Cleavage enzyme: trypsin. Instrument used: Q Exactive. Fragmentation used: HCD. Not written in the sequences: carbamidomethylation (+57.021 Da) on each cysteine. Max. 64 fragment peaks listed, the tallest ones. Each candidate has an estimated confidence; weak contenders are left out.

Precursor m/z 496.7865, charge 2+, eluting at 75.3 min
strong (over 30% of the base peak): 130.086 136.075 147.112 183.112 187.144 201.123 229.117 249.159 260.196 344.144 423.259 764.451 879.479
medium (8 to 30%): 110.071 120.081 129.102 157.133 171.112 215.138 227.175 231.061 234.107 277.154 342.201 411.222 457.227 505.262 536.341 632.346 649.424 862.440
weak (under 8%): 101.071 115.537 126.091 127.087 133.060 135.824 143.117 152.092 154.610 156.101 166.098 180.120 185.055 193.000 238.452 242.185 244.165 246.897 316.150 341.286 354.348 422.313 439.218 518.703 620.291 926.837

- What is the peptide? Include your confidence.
  LDDLIYLK
Match probability: 99%

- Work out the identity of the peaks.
  b2 = 229.117, a2 = 201.123, y6 = 764.451, b3 = 344.144, y7 = 879.479, y3 = 423.259, y1 = 147.112, Imm-Y = 136.075, int(IY-CO) = 249.159, y1-NH3 = 130.086, y2 = 260.196, y1-H2O = 129.102, y5 = 649.424, int(DLI) = 342.201, b4 = 457.227, y4 = 536.341, int(DD) = 231.061, int(IY) = 277.154, int(DLIY) = 505.262, int(LI) = 227.175, b4-H2O = 439.218, a3 = 316.150, y2-H2O = 242.185

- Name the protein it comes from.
  TAR DNA-binding protein 43 N-terminal domain-containing protein (Bm9363, A0A4E9F1C6), residues 1045 to 1052; the same sequence is also encoded elsewhere (other genes: 1).

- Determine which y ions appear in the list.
  y1, y2, y3, y4, y5, y6 and y7.

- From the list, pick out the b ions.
  b2, b3 and b4.

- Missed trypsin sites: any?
  No, none.